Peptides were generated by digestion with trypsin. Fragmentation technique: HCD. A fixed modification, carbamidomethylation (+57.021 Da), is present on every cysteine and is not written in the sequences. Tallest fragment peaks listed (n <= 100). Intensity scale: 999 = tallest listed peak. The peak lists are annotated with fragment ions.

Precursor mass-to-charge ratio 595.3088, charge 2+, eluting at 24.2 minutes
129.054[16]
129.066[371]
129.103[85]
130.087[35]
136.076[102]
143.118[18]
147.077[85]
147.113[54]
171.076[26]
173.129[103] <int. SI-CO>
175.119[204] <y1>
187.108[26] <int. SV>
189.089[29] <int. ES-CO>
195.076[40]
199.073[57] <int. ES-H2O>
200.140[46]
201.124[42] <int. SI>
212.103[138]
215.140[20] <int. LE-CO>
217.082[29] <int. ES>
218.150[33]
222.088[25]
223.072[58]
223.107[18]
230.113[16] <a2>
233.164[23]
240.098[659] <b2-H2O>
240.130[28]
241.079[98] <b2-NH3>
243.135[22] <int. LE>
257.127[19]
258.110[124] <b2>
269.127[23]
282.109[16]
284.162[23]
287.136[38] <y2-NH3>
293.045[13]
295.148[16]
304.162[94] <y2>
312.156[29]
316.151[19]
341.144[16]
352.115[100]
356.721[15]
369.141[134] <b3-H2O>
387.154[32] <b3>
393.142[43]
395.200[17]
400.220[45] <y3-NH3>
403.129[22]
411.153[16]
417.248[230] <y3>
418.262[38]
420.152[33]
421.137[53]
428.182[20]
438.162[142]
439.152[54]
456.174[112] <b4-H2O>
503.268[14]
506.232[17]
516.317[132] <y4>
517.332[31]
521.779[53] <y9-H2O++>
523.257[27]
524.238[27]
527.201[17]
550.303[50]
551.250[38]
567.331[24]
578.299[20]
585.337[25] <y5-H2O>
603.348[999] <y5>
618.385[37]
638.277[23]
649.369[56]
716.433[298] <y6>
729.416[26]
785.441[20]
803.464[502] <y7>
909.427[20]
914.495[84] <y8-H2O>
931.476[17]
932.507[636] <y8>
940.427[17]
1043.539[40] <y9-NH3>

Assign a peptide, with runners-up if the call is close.
EQESISVLER (99%)

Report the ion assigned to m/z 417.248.
At m/z 417.248: y3, corresponding to the last 3 residues (LER), charge 1+.

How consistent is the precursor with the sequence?
Calculation gives m/z 595.3066, hence an error of +3.7 ppm.